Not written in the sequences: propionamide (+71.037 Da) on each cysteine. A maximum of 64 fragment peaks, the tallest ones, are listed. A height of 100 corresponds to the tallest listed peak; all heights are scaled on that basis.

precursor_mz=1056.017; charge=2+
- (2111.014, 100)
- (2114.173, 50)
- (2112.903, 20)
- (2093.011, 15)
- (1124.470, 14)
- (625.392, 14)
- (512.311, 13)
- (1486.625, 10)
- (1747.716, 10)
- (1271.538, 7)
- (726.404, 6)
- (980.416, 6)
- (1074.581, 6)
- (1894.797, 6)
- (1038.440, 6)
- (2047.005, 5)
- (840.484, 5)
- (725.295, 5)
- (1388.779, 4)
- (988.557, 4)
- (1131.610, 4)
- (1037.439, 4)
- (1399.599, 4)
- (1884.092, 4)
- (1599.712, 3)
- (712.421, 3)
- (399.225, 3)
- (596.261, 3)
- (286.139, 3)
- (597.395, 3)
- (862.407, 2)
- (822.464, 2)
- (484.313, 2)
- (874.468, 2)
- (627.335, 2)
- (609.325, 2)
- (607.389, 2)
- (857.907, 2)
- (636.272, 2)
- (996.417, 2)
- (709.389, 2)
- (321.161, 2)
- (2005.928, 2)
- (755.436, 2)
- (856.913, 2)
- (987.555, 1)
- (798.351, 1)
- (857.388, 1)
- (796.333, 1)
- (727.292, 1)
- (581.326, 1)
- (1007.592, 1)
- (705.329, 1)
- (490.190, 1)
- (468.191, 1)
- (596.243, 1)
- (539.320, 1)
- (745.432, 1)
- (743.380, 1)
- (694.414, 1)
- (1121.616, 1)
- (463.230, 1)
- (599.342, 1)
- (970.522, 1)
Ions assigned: y2 = 321.161, y3 = 468.191, y4 = 596.261, y5 = 725.295, y6 = 796.333, y8 = 980.416, y9 = 1037.439, y10 = 1124.470, y11 = 1271.538, y11++ = 636.272, y12 = 1399.599, y13 = 1486.625, y14 = 1599.712, y15++ = 856.913, b3 = 286.139, b4 = 399.225, b5 = 512.311, b6 = 625.392, b7 = 712.421, b8 = 840.484, b9 = 987.555, b10 = 1074.581, b11 = 1131.610, b6-H2O = 607.389, b7-H2O = 694.414, b8-H2O = 822.464, b9-NH3 = 970.522, a5 = 484.313, a6 = 597.395, parent = 2111.014
Leading candidate: LGDLLISQFSGPSAEQM[Oxidation]CK [high, 99%]
Modified residues: oxidation on M17 | Calculated mass: 2110.0075 Da | Protein's organism: Homo sapiens | Stretches of unproven order: L1-D3, P12-S13, C18-K19

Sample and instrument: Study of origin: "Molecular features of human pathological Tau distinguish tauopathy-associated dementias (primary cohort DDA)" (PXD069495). The specimen is from Homo sapiens. Sample conditions: material: cerebral cortex; clinical group: chronic traumatic encephalopathy; extract: sarkosyl-insoluble fraction. Protein digestion was performed with trypsin. Instrument: timsTOF Pro.